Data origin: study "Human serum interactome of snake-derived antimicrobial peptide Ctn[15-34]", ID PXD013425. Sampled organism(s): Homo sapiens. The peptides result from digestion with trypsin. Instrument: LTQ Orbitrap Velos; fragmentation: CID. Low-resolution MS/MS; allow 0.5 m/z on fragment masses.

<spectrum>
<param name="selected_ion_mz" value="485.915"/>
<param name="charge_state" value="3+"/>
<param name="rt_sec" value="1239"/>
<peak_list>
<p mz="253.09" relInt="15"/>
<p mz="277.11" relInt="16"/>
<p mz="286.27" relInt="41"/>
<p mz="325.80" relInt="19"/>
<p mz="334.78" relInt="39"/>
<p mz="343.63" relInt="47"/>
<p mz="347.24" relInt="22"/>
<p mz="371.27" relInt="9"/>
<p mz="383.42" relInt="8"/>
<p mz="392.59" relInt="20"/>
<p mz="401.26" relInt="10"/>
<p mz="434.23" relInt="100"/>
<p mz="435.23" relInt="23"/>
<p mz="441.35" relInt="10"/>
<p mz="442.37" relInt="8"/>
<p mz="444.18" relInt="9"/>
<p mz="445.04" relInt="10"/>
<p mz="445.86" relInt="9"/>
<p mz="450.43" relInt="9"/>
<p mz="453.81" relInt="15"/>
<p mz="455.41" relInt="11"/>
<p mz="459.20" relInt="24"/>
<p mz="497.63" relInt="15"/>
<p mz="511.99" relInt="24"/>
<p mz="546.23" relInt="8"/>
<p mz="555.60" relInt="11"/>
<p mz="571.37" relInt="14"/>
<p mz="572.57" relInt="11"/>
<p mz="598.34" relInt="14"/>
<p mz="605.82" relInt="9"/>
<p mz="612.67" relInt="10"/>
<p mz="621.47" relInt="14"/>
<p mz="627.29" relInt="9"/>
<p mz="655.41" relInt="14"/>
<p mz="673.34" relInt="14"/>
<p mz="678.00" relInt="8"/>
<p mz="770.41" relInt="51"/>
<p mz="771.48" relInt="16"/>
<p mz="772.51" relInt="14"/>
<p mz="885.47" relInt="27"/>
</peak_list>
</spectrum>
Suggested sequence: TLRVQGN[Deamidated]DHSATR - 99%
Modifications: deamidation on N7 | Monoisotopic mass: 1454.7226 Da | Share of listed intensity explained: 65% | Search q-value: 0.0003 | Order not shown by the fragments: V4-Q5, A11-R13
Identified fragments: 286.27 is y5(2+); 334.78 is y6-18(2+); 343.63 is y6(2+); 347.24 is y3; 371.27 is b3; 401.26 is y7(2+); 434.23 is y4; 435.23 is y4 isotope; 511.99 is b9(2+); 546.23 is b10-18(2+); 555.60 is b10(2+); 571.37 is y5; 598.34 is b5; 621.47 is y11(2+); 655.41 is b6; 678.00 is y12(2+); 770.41 is b7; 771.48 is b7 isotope; 885.47 is b8